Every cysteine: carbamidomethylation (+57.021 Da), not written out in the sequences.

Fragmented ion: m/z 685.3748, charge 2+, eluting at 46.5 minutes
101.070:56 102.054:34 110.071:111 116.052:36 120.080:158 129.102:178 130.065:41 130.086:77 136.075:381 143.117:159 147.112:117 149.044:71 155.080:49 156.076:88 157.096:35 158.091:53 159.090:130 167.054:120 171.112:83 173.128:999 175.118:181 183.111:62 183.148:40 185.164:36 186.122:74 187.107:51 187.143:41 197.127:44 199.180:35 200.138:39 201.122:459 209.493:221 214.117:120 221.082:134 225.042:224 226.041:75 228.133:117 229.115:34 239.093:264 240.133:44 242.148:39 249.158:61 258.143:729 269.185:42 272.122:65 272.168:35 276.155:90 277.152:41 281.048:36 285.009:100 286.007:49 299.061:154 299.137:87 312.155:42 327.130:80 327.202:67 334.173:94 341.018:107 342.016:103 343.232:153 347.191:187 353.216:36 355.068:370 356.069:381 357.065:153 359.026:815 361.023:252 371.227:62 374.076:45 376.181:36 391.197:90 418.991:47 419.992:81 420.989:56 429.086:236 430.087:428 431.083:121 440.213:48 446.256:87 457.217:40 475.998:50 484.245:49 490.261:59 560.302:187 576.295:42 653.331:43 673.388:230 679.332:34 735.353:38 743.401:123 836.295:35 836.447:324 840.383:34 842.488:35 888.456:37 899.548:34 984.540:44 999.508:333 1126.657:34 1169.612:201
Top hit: SLGLYYINVAEK [99%]
Chemical formula: C64H100N14O19; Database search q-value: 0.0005; Order not fixed by the main ion series: S1-L2
Assignments:
* 102.054 = Imm-E
* 129.102 = y1-H2O
* 130.086 = y1-NH3
* 136.075 = Imm-Y
* 147.112 = y1
* 173.128 = a2
* 183.111 = b2-H2O
* 201.122 = b2
* 240.133 = b3-H2O
* 258.143 = b3
* 276.155 = y2
* 327.202 = internal INV
* 334.173 = internal GLY
* 343.232 = a4
* 347.191 = y3
* 353.216 = b4-H2O
* 371.227 = b4
* 391.197 = internal YIN
* 440.213 = internal LYY
* 446.256 = y4
* 490.261 = internal YINV
* 560.302 = y5
* 673.388 = y6
* 836.447 = y7
* 999.508 = y8
* 1169.612 = y10

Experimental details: The protease used was trypsin. Spectra were acquired on Q Exactive HF-X.